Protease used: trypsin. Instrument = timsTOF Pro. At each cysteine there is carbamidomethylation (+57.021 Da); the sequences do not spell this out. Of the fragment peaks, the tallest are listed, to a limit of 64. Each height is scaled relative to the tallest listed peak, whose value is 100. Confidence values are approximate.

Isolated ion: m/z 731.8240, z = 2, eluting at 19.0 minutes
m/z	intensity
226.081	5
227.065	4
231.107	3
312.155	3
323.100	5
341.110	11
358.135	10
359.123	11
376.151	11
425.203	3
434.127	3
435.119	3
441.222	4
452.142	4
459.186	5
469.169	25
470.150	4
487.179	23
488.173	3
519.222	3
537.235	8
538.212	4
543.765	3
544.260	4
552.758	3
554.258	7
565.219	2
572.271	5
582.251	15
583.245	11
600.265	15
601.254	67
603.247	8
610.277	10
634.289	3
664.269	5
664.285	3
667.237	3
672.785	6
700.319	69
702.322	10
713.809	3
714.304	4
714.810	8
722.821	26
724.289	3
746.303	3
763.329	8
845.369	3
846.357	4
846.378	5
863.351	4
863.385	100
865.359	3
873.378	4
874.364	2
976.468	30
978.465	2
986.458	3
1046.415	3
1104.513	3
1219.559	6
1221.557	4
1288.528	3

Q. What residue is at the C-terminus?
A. That is arginine (R).

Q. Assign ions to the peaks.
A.
y3+ +EHR	441.222
y4+ +C	601.254
y5+ +V	700.319
y6+ +Y	863.385
y7+ +I	976.468
y8+ +Q	1104.513
y8++	552.758
b3+ +EDN	359.123
b4+ +Q	487.179
b5+ +I	600.265
b6+ +Y	763.329
b10+	1288.528
y6-NH3+	846.357
y8-H2O++	543.765
y8-NH3++	544.260
b2-H2O+	227.065
b3-H2O+	341.110
b4-H2O+	469.169
b4-NH3+	470.150
b5-H2O+	582.251
b5-NH3+	583.245
b6-NH3+	746.303
b7-NH3+	845.369
a4+	459.186
a5+	572.271
parent-H2O++	722.821
int DNQ	358.135

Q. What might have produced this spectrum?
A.
1. EDNQIYVCEHR: 0.90
2. ENDQIYVCEHR: 0.05
The order of two neighbouring residues is in doubt.